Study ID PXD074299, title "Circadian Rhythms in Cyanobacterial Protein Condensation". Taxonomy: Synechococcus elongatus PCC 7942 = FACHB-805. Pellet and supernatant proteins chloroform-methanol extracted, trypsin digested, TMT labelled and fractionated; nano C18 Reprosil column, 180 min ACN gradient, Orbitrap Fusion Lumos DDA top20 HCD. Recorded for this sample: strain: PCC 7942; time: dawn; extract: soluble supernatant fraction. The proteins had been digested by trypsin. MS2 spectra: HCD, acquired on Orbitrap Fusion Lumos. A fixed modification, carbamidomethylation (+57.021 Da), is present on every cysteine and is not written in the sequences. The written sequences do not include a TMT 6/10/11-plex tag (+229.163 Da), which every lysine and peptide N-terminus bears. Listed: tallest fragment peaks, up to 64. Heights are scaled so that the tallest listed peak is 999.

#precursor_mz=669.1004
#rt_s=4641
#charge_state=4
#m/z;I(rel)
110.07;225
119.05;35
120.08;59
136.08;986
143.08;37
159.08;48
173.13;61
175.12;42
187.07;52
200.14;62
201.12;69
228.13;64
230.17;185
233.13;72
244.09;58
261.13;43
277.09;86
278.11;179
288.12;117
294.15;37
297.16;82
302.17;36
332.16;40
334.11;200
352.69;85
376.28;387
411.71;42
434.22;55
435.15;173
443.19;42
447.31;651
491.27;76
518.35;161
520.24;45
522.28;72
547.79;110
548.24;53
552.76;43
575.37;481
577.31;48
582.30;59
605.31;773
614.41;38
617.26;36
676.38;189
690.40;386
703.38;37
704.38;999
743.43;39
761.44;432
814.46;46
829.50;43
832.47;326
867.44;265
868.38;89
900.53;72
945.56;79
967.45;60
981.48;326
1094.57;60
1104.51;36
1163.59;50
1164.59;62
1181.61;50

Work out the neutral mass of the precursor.
In daltons, 2672.372, from (m/z − 1.00728) × 4.

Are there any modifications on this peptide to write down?
Yes, the peptide carries oxidation on M14.

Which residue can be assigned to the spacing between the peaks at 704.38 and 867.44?
The gap amounts to 163.06; the matching residue is tyrosine (Y) at residue mass 163.06.

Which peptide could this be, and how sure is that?
* SSSNVYNLSLTGEM(+15.99)IAADGAAK (0.99)

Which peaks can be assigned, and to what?
704.38 → b5
136.08 → imm(Y)
605.31 → b4
447.31 → y2
575.37 → y4
761.44 → y6
376.28 → y1
690.40 → y5
832.47 → y7
981.48 → b7
867.44 → b6
334.11 → int. GEM(+15.99)
676.38 → a5
230.17 → whole tag
278.11 → int. YN
435.15 → int. TGEM(+15.99)
518.35 → y3
288.12 → int. TGE
277.09 → int. EM(+15.99)
945.56 → y8
491.27 → b3
233.13 → int. M(+15.99)I-CO
201.12 → int. LS
228.13 → int. NL
1164.59 → b9-H2O 13C
200.14 → int. NL-CO
173.13 → int. LS-CO
1094.57 → b8
244.09 → int. ADG
187.07 → int. GE
1181.61 → b9
1163.59 → b9-H2O
577.31 → a4
159.08 → int. TG
814.46 → y7-H2O
261.13 → int. M(+15.99)I
332.16 → int. M(+15.99)IA
743.43 → y6-H2O
143.08 → int. AA
302.17 → int. SLT

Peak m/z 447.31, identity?
The peak at m/z 447.31 comes from y2, that is, the last 2 residues (AK), charge 1+.

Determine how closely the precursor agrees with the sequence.
Error in ppm: -0.3 (calculated m/z 669.1006).

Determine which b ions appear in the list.
b3, b4, b5, b6, b7, b8 and b9.

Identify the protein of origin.
Iron deficiency-induced protein A (idiA, Q31L64), residues 177 to 198.